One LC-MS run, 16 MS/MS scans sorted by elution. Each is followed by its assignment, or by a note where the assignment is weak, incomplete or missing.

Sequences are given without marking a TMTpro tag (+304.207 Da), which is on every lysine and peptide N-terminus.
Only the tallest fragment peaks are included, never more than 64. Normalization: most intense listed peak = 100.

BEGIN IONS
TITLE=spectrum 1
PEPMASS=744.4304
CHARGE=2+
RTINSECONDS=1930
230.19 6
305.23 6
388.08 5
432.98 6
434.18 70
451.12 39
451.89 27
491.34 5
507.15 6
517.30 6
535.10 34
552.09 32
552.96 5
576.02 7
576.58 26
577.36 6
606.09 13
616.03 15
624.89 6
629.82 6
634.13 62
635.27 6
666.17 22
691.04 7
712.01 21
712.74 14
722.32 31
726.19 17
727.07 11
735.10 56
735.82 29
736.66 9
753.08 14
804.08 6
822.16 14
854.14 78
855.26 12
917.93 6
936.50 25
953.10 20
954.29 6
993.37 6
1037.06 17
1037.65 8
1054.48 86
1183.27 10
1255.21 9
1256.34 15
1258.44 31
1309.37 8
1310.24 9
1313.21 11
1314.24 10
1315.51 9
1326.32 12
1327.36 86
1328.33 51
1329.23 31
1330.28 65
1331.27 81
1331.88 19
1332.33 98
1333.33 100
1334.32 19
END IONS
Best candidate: ETVTSNTK
Assignment confidence: confident, 99%
Matched intensity: 35%
Interpreted peaks: y(7) at 1054.48, y(5) at 854.14, b(1) at 434.18, b(3) at 634.13, y(1) at 451.12, b(2) at 535.10, y(2) at 552.09, b(6) or y(6)-NH3 at 936.50, y(3) at 666.17, b(3)-H2O at 616.03, y(4) at 753.08, b(5) at 822.16, a(3) at 606.09, y(5) isotope at 855.26, b(5)-H2O at 804.08, b(2)-H2O at 517.30, b(3) isotope at 635.27, y(1)-H2O at 432.98, a(2) at 507.15, y(2) isotope at 552.96

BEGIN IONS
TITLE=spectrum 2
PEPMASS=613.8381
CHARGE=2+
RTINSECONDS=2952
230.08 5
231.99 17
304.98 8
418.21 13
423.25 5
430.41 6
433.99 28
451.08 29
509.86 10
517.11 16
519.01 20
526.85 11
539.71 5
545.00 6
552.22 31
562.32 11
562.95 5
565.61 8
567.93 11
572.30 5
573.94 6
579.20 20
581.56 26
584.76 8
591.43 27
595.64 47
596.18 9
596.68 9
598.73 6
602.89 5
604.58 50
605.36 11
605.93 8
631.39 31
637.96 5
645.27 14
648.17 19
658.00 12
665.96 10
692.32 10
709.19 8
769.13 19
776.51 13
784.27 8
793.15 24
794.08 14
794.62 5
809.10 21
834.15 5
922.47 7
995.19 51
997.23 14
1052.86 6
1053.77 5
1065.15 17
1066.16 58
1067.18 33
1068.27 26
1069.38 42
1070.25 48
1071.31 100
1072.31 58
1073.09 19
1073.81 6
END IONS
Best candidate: LTSYPEGR
Assignment confidence: fairly confident, 90%
Matched intensity: 17%
Interpreted peaks: b(6) at 995.19, p-H2O++ at 604.58, y(7) at 809.10, b(2) at 519.01, b(4) at 769.13, y(2) at 231.99, b(1) at 418.21, b(3) at 605.93, y(5)-H2O at 602.89

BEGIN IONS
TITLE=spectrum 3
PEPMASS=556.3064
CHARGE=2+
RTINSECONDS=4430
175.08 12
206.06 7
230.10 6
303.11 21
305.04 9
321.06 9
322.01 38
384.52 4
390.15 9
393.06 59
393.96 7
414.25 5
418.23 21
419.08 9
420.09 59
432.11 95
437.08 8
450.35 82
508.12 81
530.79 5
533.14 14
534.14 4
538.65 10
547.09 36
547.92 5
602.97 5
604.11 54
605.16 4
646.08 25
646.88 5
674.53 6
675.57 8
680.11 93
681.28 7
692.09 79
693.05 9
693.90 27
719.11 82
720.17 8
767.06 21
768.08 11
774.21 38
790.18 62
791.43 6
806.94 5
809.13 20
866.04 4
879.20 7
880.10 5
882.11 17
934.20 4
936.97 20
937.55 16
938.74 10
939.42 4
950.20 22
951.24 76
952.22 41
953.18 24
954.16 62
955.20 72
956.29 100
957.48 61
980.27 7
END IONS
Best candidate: IADDAFR
Assignment confidence: fairly confident, 90%
Matched intensity: 30%
Interpreted peaks: b(4) at 719.11, y(4) at 508.12, b(5) at 790.18, y(3) at 393.06, b(3) at 604.11, y(2) at 322.01, p-H2O++ at 547.09, y(6) at 693.90, y(5)-H2O++ at 303.11, b(1) at 418.23, y(1) at 175.08, a(1) at 390.15, y(2)-NH3 at 305.04, b(4) isotope at 720.17, y(3) isotope at 393.96

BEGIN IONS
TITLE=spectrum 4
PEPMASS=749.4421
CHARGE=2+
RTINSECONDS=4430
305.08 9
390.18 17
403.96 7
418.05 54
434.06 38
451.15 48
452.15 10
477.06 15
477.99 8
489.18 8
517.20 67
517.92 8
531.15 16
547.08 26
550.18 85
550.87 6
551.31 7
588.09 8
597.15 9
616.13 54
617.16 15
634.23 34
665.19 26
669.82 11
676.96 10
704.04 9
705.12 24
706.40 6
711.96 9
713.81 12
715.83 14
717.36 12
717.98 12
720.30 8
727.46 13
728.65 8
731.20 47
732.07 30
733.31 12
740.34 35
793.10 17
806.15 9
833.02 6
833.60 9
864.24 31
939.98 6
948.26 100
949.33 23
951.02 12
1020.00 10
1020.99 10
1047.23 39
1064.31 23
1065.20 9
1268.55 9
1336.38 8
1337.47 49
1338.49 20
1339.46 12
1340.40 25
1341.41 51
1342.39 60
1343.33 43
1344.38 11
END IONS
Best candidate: ELSAQDVK
Assignment confidence: confident, 99%
Matched intensity: 45%
Interpreted peaks: b(6) at 948.26, y(2) at 550.18, b(3)-H2O at 616.13, y(1) at 451.15, b(7) at 1047.23, b(1) at 434.06, p-H2O++ at 740.34, b(3) at 634.23, y(5) at 864.24, y(3) at 665.19, b(2) at 547.08, b(4) at 705.12, b(6) isotope at 949.33, y(7) at 1064.31, y(4) at 793.10, b(3)-H2O isotope at 617.16, y(1) isotope at 452.15, y(7) isotope at 1065.20, b(5) at 833.02

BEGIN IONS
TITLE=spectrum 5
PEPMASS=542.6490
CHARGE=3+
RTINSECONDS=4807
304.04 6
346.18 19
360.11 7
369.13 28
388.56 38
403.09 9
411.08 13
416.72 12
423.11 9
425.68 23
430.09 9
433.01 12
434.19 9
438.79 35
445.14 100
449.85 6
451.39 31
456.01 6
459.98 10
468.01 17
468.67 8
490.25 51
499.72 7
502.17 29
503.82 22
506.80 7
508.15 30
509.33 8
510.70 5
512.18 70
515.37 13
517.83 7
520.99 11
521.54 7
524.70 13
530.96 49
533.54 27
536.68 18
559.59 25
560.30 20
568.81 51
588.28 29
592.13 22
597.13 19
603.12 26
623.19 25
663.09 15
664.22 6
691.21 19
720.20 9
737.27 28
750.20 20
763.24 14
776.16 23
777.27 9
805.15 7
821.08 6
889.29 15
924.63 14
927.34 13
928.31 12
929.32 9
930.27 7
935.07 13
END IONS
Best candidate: ETQILNDGK
Assignment confidence: confident, 99%
Matched intensity: 34%
Interpreted peaks: b(5)++ at 445.14, y(2)-H2O at 490.25, b(4)++ at 388.56, y(2) at 508.15, b(6)++ at 502.17, y(4) at 737.27, y(4)++ at 369.13, y(3) at 623.19, b(7)++ at 559.59, y(5)++ at 425.68, p-H2O+++ at 536.68, b(5) at 889.29, y(2) isotope at 509.33, y(4)-H2O++ at 360.11

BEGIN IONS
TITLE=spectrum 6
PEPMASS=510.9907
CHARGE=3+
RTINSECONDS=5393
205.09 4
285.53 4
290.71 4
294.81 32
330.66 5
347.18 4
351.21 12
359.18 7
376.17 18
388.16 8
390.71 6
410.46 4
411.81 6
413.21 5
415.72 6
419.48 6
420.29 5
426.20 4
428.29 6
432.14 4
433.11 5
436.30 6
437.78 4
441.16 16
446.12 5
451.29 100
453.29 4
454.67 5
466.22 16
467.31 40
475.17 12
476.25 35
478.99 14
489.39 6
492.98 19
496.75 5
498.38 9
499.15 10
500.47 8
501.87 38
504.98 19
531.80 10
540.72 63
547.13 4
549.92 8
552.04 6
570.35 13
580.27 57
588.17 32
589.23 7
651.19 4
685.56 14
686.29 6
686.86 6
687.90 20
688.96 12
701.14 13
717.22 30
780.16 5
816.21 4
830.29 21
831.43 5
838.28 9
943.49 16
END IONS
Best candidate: QGGLGIIHK
Assignment confidence: confident, 99%
Matched intensity: 46%
Interpreted peaks: y(1) at 451.29, b(8)++ at 540.72, y(2)++ at 294.81, y(2) at 588.17, b(5) at 717.22, b(6) at 830.29, y(6)++ at 492.98, p-H2O+++ at 504.98, b(7) at 943.49, y(3) at 701.14, y(3)++ at 351.21, b(8)-H2O++ at 531.80, y(8)++ at 549.92, b(5)++ at 359.18, y(2) isotope at 589.23, y(5)++ at 436.30, b(6)++ at 415.72, b(6) isotope at 831.43, b(4)++ at 330.66, b(3) at 547.13

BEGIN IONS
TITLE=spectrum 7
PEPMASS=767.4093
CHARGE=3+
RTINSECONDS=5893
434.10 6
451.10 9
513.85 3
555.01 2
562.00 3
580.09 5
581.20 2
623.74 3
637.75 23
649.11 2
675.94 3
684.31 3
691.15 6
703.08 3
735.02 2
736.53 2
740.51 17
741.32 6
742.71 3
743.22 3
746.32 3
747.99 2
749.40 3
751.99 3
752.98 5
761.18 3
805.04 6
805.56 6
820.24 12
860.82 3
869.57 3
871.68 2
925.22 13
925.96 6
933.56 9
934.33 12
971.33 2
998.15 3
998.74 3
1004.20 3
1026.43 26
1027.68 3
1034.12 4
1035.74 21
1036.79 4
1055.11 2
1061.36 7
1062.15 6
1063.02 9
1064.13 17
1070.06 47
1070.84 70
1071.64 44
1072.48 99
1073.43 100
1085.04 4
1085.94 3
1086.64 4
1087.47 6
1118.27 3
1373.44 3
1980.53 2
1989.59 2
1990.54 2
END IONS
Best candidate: EQEELANRPWYEK
Assignment confidence: confident, 99%
Matched intensity: 20%
Interpreted peaks: y(5) at 1026.43, b(8)++ at 637.75, y(9)++ at 740.51, b(12)++ at 925.22, b(4) at 820.24, y(12)++ at 934.33, y(1) at 451.10, b(1) at 434.10, b(3) at 691.15, y(10)++ at 805.56, y(3) at 743.22, y(5)++ at 513.85, y(8)++ at 684.31

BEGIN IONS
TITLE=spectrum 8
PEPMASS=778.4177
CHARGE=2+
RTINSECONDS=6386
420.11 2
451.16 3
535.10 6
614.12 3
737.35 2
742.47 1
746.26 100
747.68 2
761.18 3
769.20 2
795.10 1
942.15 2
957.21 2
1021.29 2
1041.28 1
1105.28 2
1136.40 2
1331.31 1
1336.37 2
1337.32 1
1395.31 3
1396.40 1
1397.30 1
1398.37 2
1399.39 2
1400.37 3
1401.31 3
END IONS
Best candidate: DDM[+15.9949]IFYK
Assignment confidence: fairly confident, 90%
Matched intensity: 16%
Interpreted peaks: b(2) at 535.10, y(2) at 614.12, y(1) at 451.16, y(3) at 761.18, y(5) at 1021.29, p-H2O++ at 769.20, b(6) at 1105.28, b(5) at 942.15, b(4) at 795.10

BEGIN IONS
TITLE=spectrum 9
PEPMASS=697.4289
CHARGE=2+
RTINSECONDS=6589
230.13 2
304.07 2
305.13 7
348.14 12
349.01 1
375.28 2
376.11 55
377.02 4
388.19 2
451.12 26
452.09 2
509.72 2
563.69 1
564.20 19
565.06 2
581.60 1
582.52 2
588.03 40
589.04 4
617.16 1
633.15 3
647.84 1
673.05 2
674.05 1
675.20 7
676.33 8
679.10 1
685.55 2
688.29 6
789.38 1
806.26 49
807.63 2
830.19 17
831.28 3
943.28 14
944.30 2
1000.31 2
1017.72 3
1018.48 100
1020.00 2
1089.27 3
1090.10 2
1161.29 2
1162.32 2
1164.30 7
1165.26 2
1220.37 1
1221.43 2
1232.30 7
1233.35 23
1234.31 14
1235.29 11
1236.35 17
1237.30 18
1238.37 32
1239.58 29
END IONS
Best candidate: APDLELK
Assignment confidence: leaning, 80%
Interpreted peaks: y(6) at 1018.48, b(1) at 376.11, y(4) at 806.26, b(3) at 588.03, y(1) at 451.12, y(2) at 564.20, b(5) at 830.19, b(6) at 943.28, a(1) at 348.14, y(3)-NH3 at 676.33, y(3)-H2O at 675.20, p-H2O++ at 688.29, b(1) isotope at 377.02, b(3) isotope at 589.04, b(5) isotope at 831.28, y(2) isotope at 565.06, y(1) isotope at 452.09, b(6) isotope at 944.30

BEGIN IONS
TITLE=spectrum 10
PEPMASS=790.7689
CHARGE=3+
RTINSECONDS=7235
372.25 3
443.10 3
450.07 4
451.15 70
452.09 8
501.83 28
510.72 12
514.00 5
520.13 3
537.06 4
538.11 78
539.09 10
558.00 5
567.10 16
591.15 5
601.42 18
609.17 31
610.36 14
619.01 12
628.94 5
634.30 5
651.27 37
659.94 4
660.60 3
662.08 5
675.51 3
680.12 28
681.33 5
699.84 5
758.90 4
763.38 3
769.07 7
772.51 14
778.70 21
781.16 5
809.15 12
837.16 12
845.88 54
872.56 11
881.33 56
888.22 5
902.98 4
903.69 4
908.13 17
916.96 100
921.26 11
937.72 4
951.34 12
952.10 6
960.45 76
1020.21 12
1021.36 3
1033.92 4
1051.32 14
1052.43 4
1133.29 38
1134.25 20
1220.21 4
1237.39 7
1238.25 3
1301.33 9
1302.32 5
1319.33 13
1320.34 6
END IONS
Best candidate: SEIEGTVISVNQEAASK
Assignment confidence: confident, 99%
Matched intensity: 78%
Interpreted peaks: b(15)++ at 916.96, y(2) at 538.11, b(16)++ at 960.45, y(1) at 451.15, b(14)++ at 881.33, b(13)++ at 845.88, b(8) at 1133.29, b(10)-H2O++ at 651.27, y(3) at 609.17, y(4) at 680.12, b(8) isotope at 1134.25, y(3) isotope at 610.36, y(7) at 1051.32, b(12)-H2O++ at 772.51, b(10) at 1319.33, b(7)++ at 510.72, b(13)-H2O++ or b(13)-NH3++ at 837.16, y(9)++ at 619.01, b(16)-H2O++ at 951.34, b(7) at 1020.21, y(5) at 809.15, b(6) at 921.26, y(2) isotope at 539.09, y(1) isotope at 452.09, y(9) at 1237.39, b(10) isotope at 1320.34, b(12)++ at 781.16, y(3)-H2O at 591.15, y(4)-H2O at 662.08, b(3) at 634.30, y(7) isotope at 1052.43, y(9) isotope at 1238.25, y(2)-H2O at 520.13, b(7) isotope at 1021.36

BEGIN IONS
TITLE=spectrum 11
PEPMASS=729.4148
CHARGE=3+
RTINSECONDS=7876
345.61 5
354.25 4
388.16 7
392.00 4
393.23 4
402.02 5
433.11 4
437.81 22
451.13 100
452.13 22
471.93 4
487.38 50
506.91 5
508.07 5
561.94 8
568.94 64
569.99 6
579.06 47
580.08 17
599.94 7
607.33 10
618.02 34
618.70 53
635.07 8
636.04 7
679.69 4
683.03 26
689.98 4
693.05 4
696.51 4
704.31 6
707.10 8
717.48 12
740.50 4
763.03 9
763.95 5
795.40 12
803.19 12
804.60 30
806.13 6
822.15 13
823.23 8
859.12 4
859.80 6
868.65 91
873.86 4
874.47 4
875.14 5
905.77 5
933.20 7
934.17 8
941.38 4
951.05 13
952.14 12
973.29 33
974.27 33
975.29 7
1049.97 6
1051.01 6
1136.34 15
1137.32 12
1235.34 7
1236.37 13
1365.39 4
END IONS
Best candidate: QIGTVAVYVEDQQK
Assignment confidence: confident, 99%
Matched intensity: 68%
Interpreted peaks: y(1) at 451.13, b(13)++ at 868.65, b(8)++ at 568.94, b(9)++ at 618.70, b(7)++ at 487.38, y(2) at 579.06, b(7) at 973.29, b(12)++ at 804.60, b(10)++ or y(9)-H2O++ at 683.03, y(1) isotope at 452.13, y(2) isotope at 580.08, b(8) at 1136.34, y(5) at 951.05, y(4) at 822.15, b(8) isotope at 1137.32, b(5) at 803.19, b(12)-H2O++ at 795.40, y(7)++ at 607.33, y(3) at 707.10, y(5)-NH3 at 934.17, y(4) isotope at 823.23, y(5)-H2O at 933.20, b(9) at 1235.34

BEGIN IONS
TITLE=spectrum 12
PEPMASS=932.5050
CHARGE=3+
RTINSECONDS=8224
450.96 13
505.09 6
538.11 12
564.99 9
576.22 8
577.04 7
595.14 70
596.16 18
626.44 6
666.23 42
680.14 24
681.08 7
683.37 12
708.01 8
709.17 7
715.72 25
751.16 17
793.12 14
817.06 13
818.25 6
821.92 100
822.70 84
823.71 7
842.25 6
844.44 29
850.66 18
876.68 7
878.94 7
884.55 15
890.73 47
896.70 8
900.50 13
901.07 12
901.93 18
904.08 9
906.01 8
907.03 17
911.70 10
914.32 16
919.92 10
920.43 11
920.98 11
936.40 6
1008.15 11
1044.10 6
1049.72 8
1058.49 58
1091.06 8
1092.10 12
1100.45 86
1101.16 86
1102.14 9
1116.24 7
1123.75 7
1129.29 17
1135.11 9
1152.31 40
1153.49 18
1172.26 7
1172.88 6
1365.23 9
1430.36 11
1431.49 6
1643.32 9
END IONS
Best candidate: DIANVSGEQIVNVGSTNIDNK
Assignment confidence: confident, 99%
Matched intensity: 30%
Interpreted peaks: b(18)++ at 1058.49, b(10)++ at 666.23, y(8) at 1152.31, b(11)++ at 715.72, y(3) at 680.14, b(14)++ at 850.66, y(8) isotope at 1153.49, y(5) at 907.03, y(4) at 793.12, y(1) at 450.96, b(5) at 817.06, y(10)++ at 683.37, y(6) at 1008.15, b(11) at 1430.36, b(6) at 904.08, y(2) at 564.99, y(3) isotope at 681.08, b(11) isotope at 1431.49, b(5) isotope at 818.25, b(20)++ at 1172.88, a(2) at 505.09

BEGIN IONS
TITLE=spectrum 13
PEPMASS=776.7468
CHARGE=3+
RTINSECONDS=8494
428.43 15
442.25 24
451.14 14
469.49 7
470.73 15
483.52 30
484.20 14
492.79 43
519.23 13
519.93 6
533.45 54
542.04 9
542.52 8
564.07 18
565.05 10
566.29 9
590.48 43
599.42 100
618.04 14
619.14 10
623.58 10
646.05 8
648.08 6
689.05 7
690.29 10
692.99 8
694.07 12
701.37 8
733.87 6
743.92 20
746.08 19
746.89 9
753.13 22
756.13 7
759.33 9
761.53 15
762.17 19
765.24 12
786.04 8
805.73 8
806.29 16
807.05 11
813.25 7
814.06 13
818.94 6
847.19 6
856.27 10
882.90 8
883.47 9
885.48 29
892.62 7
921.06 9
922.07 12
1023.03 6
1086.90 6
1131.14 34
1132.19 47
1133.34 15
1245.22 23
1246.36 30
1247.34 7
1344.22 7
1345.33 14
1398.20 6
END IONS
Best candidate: ALEAGHTVNPLDLEGGGAFR
Assignment confidence: confident, 99%
Matched intensity: 39%
Protein: Gp6.1 (6.1, B6V2N7)
Position in protein: 24-43
Protein's organism: Bacillus phage
Interpreted peaks: b(9)++ at 599.42, b(7)++ at 492.79, y(11) at 1131.14, b(6)++ at 442.25, y(12) at 1245.22, b(5) at 746.08, b(12)++ at 762.17, y(6) at 564.07, y(8) at 806.29, b(3) at 618.04, y(12)++ at 623.58, y(17)++ at 856.27, y(9) at 921.06, b(5) isotope at 746.89, b(8)++ at 542.04, b(14)++ at 882.90, y(7) at 692.99, b(4) at 689.05, y(13) at 1344.22, b(10)++ at 648.08

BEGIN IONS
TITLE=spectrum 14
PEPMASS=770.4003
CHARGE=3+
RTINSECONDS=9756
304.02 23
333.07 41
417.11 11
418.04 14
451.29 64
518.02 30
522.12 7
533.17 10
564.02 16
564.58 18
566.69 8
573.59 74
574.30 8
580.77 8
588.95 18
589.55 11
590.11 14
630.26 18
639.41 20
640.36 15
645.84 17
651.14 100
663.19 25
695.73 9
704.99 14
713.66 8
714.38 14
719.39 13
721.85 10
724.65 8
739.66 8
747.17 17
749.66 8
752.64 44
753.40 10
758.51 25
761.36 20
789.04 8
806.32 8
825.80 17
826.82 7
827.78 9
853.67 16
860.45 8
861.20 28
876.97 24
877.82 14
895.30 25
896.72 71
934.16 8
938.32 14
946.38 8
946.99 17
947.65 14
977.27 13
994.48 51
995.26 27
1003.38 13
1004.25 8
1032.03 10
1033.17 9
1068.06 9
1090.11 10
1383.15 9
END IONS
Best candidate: LSTVTEQDVQEWATIER
Assignment confidence: fairly confident, 90%
Matched intensity: 33%
Interpreted peaks: b(13)++ at 896.72, b(15)-H2O++ at 994.48, y(12)++ at 752.64, y(4) at 518.02, b(12)++ at 861.20, y(2) at 304.02, b(9)++ at 639.41, b(9)-H2O++ at 630.26, y(5) at 588.95, b(14)++ at 946.99, b(1) at 418.04, b(15)++ at 1003.38, y(3) at 417.11, b(8)++ at 589.55, b(16)++ at 1068.06, b(8)-H2O++ at 580.77, y(9)++ at 566.69, y(16)++ at 946.38, b(5) at 806.32

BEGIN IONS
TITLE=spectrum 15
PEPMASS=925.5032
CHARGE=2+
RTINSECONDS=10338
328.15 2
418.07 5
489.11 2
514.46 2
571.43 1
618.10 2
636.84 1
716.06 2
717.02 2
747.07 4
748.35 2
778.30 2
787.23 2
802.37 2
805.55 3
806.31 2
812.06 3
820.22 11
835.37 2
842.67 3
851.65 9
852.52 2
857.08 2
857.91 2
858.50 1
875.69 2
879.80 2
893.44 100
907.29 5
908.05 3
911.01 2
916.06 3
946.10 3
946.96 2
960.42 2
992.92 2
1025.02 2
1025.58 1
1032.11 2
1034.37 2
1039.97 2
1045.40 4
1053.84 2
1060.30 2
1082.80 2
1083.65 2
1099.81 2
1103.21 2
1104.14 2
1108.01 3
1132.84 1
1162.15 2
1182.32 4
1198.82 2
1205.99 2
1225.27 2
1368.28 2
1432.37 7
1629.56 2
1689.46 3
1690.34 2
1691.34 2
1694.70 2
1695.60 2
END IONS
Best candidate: IAEEAGAVAVM[+15.9949]ALER
Assignment confidence: fairly confident, 90%
Matched intensity: 10%
Interpreted peaks: y(14) at 1432.37, b(1) at 418.07, b(8) at 1045.40, b(4) at 747.07, b(7) at 946.10, b(2) at 489.11, b(7) isotope at 946.96

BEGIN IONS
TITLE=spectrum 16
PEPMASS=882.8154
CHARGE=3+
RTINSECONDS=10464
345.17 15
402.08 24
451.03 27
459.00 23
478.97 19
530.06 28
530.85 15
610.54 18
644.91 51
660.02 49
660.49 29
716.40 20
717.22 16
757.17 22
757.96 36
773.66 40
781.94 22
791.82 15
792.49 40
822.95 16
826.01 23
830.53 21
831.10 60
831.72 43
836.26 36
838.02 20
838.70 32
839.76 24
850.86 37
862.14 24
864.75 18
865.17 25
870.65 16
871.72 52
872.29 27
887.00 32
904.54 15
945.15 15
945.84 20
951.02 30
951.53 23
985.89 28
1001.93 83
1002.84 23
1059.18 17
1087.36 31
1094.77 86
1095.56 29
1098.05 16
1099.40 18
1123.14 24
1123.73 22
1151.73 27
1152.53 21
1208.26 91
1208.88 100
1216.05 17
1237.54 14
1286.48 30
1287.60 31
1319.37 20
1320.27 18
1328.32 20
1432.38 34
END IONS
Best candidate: GTFIIDPDGVIQTVEINAGGIGR
Assignment confidence: fairly confident, 90%
Matched intensity: 35%
Interpreted peaks: b(21)++ at 1208.26, b(18)++ at 1094.77, b(16)++ at 1001.93, b(13)++ at 831.10, b(14)-H2O++ at 871.72, b(5) at 836.26, y(6) at 530.06, b(20)++ at 1151.73, y(4) at 402.08, b(19)++ at 1123.14, y(5) at 459.00, b(6) at 951.53, y(8) at 757.17, b(10) at 1319.37, b(15)++ at 945.84, b(10) isotope at 1320.27, b(17)++ at 1059.18, y(3) at 345.17

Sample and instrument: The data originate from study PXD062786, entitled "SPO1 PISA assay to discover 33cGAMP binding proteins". The sample analysed here came from Bacillus phage SPO1. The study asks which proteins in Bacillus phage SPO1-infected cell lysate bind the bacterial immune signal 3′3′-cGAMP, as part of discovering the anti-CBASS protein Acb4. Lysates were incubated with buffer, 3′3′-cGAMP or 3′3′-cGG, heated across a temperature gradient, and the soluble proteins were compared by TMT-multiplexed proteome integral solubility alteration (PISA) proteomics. Infected lysate plus ligand (200 µM) heated 48–58 °C; soluble fraction reduced, alkylated, precipitated, trypsin/LysC digested, TMTpro 16-plex labelled, pooled, high-pH fractionated (6); Orbitrap Eclipse with FAIMS, 180-min nanoLC, SPS-MS3 quantification. Sample conditions: material: phage-infected cell lysate; extract: soluble protein after heat treatment (PISA); multiplexed conditions: buffer control, 3′3′-cGAMP 200 µM, 3′3′-cGG 200 µM; heat gradient 48–58 °C. Proteins were subjected to digestion with trypsin. These are CID spectra acquired on Orbitrap Eclipse. Fragment m/z values are accurate only to about 0.5.